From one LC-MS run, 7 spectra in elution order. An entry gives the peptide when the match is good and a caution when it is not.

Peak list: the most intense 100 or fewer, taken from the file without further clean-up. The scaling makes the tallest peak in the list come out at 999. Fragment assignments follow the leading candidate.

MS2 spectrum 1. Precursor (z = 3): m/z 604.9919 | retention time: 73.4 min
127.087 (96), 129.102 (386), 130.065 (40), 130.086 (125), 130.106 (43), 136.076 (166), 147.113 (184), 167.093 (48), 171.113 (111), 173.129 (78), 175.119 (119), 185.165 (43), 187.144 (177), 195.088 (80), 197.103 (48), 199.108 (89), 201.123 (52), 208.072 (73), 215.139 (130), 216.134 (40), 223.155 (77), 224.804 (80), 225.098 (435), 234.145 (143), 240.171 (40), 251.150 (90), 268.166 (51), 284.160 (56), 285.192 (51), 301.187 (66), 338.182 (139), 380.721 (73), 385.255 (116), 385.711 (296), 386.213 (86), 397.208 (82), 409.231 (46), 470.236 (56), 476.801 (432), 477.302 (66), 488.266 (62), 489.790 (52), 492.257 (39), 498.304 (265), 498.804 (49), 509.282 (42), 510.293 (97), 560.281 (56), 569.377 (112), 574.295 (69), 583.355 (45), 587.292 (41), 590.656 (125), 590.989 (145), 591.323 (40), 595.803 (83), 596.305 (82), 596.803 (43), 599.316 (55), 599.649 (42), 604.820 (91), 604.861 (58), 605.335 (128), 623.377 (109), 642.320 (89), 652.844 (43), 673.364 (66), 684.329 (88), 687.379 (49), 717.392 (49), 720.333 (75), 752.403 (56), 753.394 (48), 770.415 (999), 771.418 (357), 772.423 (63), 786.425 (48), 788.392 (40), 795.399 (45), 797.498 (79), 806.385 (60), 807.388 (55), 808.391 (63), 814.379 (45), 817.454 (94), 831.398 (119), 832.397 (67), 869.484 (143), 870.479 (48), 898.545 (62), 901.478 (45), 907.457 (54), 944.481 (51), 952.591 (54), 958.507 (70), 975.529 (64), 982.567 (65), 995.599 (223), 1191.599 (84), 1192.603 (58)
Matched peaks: 147.11 y1 +K, 234.15 y2 +S, 397.21 y3 +Y, 199.11 y3^2, 510.29 y4 +L, 623.38 y5 +I, 380.72 y6^2 +H, 817.45 y7 +G, 409.23 y7^2, 975.53 y9 +SA, 488.27 y9^2, 1191.60 y11 +TD, 652.84 y12^2 +I, 225.10 b2 +SH, 338.18 b3 +L, 509.28 b4 +K(carb), 595.80 b11^2, 129.10 y1-H2O, 130.09 y1-NH3, 216.13 y2-H2O, 958.51 y9-NH3, 786.43 y14-NH3^2, 492.26 b4-NH3, 907.46 b8-H2O, 197.10 a2, 599.32 prec-NH3^3, 136.08 Imm-Y, 130.11 y1-H2O 13C, 596.31 b11^2 13C, 596.80 b11^2 13C2, 599.65 prec-NH3^3 13C, 1192.60 y11 13C
Match: SHLK(carb)ITDSAGHILYSK
Chance of being right: 90%

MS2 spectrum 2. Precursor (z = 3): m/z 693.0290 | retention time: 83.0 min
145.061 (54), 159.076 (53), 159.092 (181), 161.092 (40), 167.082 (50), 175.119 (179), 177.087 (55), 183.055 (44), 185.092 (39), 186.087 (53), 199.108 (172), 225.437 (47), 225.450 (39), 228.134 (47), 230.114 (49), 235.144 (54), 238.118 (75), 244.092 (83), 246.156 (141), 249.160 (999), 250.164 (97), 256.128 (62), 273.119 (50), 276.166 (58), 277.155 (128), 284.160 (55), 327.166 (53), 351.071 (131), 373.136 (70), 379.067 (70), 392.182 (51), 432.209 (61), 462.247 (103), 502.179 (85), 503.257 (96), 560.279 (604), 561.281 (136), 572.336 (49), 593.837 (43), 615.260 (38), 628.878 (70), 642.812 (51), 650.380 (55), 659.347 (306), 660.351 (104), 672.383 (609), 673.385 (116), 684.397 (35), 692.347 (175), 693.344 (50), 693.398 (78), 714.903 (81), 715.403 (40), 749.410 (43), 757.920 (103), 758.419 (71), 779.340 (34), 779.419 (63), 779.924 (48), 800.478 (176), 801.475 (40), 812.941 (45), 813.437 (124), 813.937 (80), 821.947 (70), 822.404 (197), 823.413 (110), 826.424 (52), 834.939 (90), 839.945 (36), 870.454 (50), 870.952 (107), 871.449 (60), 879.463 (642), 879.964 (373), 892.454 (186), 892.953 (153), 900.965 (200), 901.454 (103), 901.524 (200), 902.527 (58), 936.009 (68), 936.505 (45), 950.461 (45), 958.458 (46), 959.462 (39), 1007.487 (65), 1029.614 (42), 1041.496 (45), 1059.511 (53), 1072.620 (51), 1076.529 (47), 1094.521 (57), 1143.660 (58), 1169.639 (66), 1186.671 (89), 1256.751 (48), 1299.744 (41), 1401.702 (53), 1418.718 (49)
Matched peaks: 175.12 y1 +R, 276.17 y2 +T, 462.25 y3 +W, 672.38 y5 +PI, 800.48 y6 +K, 901.52 y7 +T, 1072.62 y8 +K(carb), 1186.67 y9 +N, 593.84 y9^2, 1299.74 y10 +L, 650.38 y10^2, 714.90 y11^2 +E, 779.42 y12^2 +E, 900.97 y14^2 +DQ, 277.16 b2 +YI, 392.18 b3 +D, 901.45 b14^2, 1169.64 y9-NH3, 834.94 y13-NH3^2, 892.45 b14-H2O^2, 249.16 a2, 228.13 int LN, 244.09 int DQ, 373.14 int DQE, 502.18 int DQEE, 159.09 Imm-W, 250.16 a2 13C, 673.39 y5 13C, 715.40 y11^2 13C, 779.92 y12^2 13C, 801.48 y6 13C, 892.95 b14-H2O^2 13C, 902.53 y7 13C
Match: YIDQEELNK(carb)TKPIWTR
Chance of being right: 85%

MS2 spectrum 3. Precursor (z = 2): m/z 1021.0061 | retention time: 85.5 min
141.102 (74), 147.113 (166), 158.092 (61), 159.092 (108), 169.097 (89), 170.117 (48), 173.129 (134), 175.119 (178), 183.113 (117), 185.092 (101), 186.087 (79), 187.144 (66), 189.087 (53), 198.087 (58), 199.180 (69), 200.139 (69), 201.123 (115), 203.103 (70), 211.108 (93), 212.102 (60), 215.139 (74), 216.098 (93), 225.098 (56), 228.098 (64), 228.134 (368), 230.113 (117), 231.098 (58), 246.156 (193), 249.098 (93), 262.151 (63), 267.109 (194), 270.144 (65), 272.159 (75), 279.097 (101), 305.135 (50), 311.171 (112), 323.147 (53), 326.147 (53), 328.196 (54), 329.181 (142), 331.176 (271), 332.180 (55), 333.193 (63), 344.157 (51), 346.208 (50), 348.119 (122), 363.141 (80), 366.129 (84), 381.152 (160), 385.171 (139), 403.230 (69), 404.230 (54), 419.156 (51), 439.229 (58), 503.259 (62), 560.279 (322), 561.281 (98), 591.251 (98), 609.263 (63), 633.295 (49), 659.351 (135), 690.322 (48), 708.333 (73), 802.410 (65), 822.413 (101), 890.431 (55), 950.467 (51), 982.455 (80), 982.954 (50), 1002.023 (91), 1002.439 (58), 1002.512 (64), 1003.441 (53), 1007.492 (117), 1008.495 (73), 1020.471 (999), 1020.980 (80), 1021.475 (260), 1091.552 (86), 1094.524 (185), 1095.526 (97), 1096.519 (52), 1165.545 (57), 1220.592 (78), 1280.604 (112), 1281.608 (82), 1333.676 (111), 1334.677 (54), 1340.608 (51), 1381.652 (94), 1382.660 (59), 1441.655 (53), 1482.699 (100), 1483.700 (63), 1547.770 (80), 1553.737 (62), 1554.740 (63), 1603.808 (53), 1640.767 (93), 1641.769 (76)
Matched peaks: 147.11 y1 +K, 403.23 y4 +NAA, 1091.55 y10, 1220.59 y11 +E, 1333.68 y12 +L, 1547.77 y14 +DV, 267.11 b2 +EH, 381.15 b3 +N, 609.26 b5 +ID, 708.33 b6 +V, 950.47 b8 +LE, 200.14 y2-H2O, 201.12 y2-NH3, 272.16 y3-NH3, 822.41 y15-NH3^2, 249.10 b2-H2O, 363.14 b3-H2O, 591.25 b5-H2O, 690.32 b6-H2O, 503.26 int QFIN, 1334.68 y12 13C
Match: EHNIDVLEGNEQFINAAK
Chance of being right: 99%

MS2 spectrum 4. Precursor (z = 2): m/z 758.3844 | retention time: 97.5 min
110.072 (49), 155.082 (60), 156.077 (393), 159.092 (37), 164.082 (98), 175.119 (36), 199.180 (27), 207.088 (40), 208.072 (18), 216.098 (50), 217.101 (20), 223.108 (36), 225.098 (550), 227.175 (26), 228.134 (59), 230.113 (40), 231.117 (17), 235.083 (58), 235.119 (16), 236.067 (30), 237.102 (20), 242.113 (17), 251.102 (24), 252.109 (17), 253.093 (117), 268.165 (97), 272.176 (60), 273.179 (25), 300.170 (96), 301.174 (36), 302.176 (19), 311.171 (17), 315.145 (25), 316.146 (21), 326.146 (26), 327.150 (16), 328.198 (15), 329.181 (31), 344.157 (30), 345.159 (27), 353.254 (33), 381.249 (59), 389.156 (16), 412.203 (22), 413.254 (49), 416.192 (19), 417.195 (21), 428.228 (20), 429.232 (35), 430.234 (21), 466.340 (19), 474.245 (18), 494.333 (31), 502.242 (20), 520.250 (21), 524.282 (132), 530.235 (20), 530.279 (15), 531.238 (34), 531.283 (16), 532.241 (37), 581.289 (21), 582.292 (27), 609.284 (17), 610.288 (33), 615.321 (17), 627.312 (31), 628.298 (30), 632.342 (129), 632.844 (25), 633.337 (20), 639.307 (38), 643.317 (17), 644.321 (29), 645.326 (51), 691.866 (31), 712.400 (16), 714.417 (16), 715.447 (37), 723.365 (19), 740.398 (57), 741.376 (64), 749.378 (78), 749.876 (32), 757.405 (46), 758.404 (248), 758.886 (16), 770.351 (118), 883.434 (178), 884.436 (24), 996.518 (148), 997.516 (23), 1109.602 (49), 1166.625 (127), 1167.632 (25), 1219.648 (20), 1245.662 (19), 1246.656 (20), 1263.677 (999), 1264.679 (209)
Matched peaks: 175.12 y1 +R, 524.28 y4 +TTF, 639.31 y5 +D, 770.35 y6 +M, 883.43 y7 +L, 996.52 y8 +L, 1109.60 y9 +L, 1166.63 y10 +G, 1263.68 y11 +P, 632.34 y11^2, 253.09 b2 +N(deam)H, 520.25 b5 +PGL, 633.34 b6 +L, 1245.66 y11-H2O, 1246.66 y11-NH3, 691.87 y12-H2O^2, 235.08 b2-H2O, 236.07 b2-NH3, 389.16 b4-H2O, 502.24 b5-H2O, 615.32 b6-H2O, 225.10 a2, 749.38 prec-H2O^2, 155.08 int PG, 199.18 int LL-CO, 227.18 int LL, 235.12 int HP, 268.17 int PGL, 381.25 int PGLL, 494.33 int PGLLL, 110.07 Imm-H, 632.84 y11^2 13C, 749.88 prec-H2O^2 13C, 884.44 y7 13C, 997.52 y8 13C, 1167.63 y10 13C, 1264.68 y11 13C
Match: N(deam)HPGLLLMDTTFR
Chance of being right: 98%

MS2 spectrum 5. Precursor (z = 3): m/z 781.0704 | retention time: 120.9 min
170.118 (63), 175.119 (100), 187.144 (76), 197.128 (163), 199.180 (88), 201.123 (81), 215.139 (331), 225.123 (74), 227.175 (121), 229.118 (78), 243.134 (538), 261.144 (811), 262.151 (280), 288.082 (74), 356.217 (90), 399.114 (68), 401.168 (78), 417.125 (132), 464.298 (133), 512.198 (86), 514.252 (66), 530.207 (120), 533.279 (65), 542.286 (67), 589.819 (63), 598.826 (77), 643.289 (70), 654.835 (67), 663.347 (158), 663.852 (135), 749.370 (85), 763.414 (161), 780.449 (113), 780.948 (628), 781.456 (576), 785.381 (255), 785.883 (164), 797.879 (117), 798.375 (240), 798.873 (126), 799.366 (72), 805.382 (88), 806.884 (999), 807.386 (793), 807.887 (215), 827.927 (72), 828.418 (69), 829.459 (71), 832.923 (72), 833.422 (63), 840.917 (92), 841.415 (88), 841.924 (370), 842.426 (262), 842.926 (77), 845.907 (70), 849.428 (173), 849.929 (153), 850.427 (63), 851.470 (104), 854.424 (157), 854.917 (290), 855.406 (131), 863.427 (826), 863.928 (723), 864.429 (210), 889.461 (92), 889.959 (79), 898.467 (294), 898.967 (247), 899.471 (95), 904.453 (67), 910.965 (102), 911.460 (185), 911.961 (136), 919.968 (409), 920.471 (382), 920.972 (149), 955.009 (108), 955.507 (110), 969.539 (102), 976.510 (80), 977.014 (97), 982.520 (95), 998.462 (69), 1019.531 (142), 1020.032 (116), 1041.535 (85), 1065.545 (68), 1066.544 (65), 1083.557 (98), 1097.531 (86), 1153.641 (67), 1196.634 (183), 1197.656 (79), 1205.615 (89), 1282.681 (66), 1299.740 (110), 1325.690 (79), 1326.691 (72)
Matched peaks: 261.14 y2 +IE, 464.30 b4, 851.47 b7 +TK(carb)D, 982.52 b8 +M, 1083.56 b9 +T, 542.29 b9^2, 1196.63 b10 +L, 598.83 b10^2, 1325.69 b11 +E, 663.35 b11^2, 749.37 b13^2 +GD, 806.88 b14^2 +D, 863.43 b15^2 +L, 919.97 b16^2 +I, 976.51 b17^2 +L, 243.13 y2-H2O, 1065.55 b9-H2O, 533.28 b9-H2O^2, 589.82 b10-H2O^2, 654.84 b11-NH3^2, 797.88 b14-H2O^2, 798.38 b14-NH3^2, 854.42 b15-H2O^2, 854.92 b15-NH3^2, 910.97 b16-H2O^2, 911.46 b16-NH3^2, 187.14 int TL-CO, 197.13 int TL-H2O, 199.18 int LI-CO, 201.12 int VT, 215.14 int TL, 227.18 int LI, 229.12 int DL, 288.08 int GDD, 356.22 int ILE, 401.17 int GDDL, 417.13 int EGDD, 262.15 y2 13C, 663.85 b11^2 13C, 798.87 b14-NH3^2 13C, 807.39 b14^2 13C, 807.89 b14^2 13C2, 863.93 b15^2 13C, 864.43 b15^2 13C2, 911.96 b16-NH3^2 13C, 920.47 b16^2 13C, 920.97 b16^2 13C2, 977.01 b17^2 13C, 1066.54 b9-H2O 13C, 1326.69 b11 13C
Match: KVHVTK(carb)DMTLEGDDLILEIE
Chance of being right: 85%

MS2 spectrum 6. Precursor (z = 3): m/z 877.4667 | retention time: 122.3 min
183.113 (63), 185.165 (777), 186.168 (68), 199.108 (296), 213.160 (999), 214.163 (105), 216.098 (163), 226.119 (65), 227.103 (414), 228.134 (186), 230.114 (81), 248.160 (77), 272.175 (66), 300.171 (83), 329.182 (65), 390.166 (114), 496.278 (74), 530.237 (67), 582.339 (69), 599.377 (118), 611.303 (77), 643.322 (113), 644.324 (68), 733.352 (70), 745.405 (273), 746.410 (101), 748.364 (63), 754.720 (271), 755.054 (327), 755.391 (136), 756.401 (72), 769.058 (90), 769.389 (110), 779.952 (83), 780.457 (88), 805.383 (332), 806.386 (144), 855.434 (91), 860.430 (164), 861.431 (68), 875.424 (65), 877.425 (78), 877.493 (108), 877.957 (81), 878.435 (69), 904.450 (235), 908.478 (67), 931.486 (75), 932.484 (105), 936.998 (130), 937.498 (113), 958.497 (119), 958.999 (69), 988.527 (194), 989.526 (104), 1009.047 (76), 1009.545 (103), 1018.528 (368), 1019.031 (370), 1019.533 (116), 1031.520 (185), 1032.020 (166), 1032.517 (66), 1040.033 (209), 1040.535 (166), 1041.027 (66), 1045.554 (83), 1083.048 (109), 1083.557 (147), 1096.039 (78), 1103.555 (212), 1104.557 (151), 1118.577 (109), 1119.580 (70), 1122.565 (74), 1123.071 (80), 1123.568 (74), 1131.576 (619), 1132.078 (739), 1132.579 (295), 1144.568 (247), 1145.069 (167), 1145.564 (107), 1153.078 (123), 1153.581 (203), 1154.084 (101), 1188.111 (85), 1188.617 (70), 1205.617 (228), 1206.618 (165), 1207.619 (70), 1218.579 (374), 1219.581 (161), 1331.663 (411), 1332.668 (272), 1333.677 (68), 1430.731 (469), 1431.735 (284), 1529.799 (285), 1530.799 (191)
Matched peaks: no ion series assigned
Match: unknown

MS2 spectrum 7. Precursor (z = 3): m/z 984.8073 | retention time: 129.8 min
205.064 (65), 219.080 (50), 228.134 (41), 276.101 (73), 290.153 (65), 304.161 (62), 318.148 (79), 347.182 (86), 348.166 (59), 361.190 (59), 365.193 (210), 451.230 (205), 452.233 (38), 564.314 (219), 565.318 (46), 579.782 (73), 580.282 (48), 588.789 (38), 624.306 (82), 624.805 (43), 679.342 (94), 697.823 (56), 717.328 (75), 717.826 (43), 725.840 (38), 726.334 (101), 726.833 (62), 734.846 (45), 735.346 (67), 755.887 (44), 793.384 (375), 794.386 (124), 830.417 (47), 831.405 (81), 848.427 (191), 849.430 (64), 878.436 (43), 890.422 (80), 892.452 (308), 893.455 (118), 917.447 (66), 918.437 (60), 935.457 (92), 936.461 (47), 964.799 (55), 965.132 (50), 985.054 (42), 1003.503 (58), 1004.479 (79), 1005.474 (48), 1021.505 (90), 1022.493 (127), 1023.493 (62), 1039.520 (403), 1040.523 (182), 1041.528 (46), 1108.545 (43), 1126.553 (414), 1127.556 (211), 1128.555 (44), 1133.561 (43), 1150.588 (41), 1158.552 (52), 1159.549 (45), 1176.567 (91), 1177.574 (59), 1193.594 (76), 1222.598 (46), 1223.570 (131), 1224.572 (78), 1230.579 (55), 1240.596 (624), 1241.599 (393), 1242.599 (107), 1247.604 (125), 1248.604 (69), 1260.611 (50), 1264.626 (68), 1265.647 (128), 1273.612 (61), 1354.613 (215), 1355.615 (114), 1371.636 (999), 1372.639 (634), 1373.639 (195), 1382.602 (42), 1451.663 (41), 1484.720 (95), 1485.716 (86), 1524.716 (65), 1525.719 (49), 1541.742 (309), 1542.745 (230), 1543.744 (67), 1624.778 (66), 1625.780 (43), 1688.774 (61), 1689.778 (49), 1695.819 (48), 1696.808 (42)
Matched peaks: 304.16 y2 +ER, 451.23 y3 +F, 564.31 y4 +I, 679.34 y5 +D, 793.38 y6 +N, 892.45 y7 +V, 1039.52 y8 +F, 1126.55 y9 +S, 1240.60 y10 +N, 1371.64 y11 +M, 1484.72 y12 +I, 1541.74 y13 +G, 1688.77 y14 +M(ox), 228.13 b2 +QV, 365.19 b3 +H, 735.35 b7, 848.43 b8 +I, 935.46 b9 +S, 1022.49 b10 +S, 1193.59 b11 +K(carb), 1264.63 b12 +A, 734.85 b14^2 +M(ox)G, 1021.51 y8-H2O, 1108.55 y9-H2O, 1223.57 y10-NH3, 1354.61 y11-NH3, 1524.72 y13-NH3, 1624.78 y14-CH4SO, 1695.82 y15-CH4SO, 347.18 b3-H2O, 348.17 b3-NH3, 717.33 b7-H2O, 830.42 b8-H2O, 831.41 b8-NH3, 917.45 b9-H2O, 918.44 b9-NH3, 1004.48 b10-H2O, 1176.57 b11-NH3, 588.79 b11-NH3^2, 1247.60 b12-NH3, 624.31 b12-NH3^2, 697.82 b13-NH3^2, 1451.66 b14-NH3, 725.84 b14-H2O^2, 726.33 b14-NH3^2, 205.06 int M(ox)G, 219.08 int AM(ox), 276.10 int AM(ox)G, 318.15 int M(ox)GI, 361.19 int FVN, 452.23 y3 13C, 565.32 y4 13C, 624.81 b12-NH3^2 13C, 726.83 b14-NH3^2 13C, 794.39 y6 13C, 849.43 b8 13C, 893.46 y7 13C, 936.46 b9 13C, 1005.47 b10-H2O 13C, 1023.49 b10 13C, 1040.52 y8 13C, 1041.53 y8 13C2, 1127.56 y9 13C, 1128.56 y9 13C2, 1177.57 b11-NH3 13C, 1224.57 y10-NH3 13C, 1241.60 y10 13C, 1242.60 y10 13C2, 1248.60 b12-NH3 13C, 1355.62 y11-NH3 13C, 1372.64 y11 13C, 1373.64 y11 13C2, 1485.72 y12 13C, 1525.72 y13-NH3 13C, 1542.75 y13 13C, 1543.74 y13 13C2, 1625.78 y14-CH4SO 13C, 1689.78 y14 13C
Match: QVHPDTGISSK(carb)AM(ox)GIMNSFVNDIFER
Chance of being right: 90%

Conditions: Species sampled: Homo sapiens. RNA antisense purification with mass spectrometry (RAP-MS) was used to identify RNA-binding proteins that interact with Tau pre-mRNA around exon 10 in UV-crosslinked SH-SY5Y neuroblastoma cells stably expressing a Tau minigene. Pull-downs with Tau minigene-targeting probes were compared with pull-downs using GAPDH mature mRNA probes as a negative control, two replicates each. Sample conditions: strain: SH-SY5Y; material: cells; genotype: stably expressing Tau minigene; treatment: Tau minigene pre-mRNA probe pull-down; extract: RNA antisense purification after UV crosslinking. Protein digestion was performed with trypsin. Setup: Q Exactive HF, HCD.